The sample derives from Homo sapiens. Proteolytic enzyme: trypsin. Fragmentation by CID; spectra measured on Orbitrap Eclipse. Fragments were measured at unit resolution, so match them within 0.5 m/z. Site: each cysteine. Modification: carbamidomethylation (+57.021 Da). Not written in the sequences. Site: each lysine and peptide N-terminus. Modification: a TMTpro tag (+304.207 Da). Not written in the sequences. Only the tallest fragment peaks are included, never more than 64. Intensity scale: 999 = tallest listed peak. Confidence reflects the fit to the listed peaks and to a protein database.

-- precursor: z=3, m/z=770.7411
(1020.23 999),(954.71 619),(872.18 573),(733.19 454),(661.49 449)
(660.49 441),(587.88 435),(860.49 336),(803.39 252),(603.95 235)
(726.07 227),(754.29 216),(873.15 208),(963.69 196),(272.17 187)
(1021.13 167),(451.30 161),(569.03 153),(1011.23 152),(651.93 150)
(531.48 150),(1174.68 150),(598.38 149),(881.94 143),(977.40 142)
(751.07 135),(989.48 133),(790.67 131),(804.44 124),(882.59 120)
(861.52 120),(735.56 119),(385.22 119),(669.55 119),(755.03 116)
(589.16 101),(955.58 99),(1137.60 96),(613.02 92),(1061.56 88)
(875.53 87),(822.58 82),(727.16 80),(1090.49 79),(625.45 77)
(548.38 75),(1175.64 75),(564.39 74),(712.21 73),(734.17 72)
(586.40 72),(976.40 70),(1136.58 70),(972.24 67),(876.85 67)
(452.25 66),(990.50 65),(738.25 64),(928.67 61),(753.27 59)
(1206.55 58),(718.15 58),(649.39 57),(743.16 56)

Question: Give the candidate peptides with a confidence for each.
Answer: {"VVAGDEWLFEGPGTYIPR": "confident"}

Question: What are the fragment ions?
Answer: {"y2": 272.17, "y3": 385.22, "y4": 548.38, "y5": 649.39, "y7": 803.39, "y8": 860.49, "y9": 989.48, "y10": 1136.58, "y10^2+": 569.03, "y11^2+": 625.45, "b6": 875.53, "b7": 1061.56, "b8": 1174.68, "b8^2+": 587.88, "b9^2+": 661.49, "b10^2+": 726.07, "b11^2+": 754.29, "b14^2+": 881.94, "b15^2+": 963.69, "b16^2+": 1020.23, "b13-18^2+": 822.58, "b16-18^2+": 1011.23, "b7^2+ or y4-17": 531.48, "y7 13C": 804.44, "y8 13C": 861.52, "y9 13C": 990.50, "b8 13C": 1175.64}

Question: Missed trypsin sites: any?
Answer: None.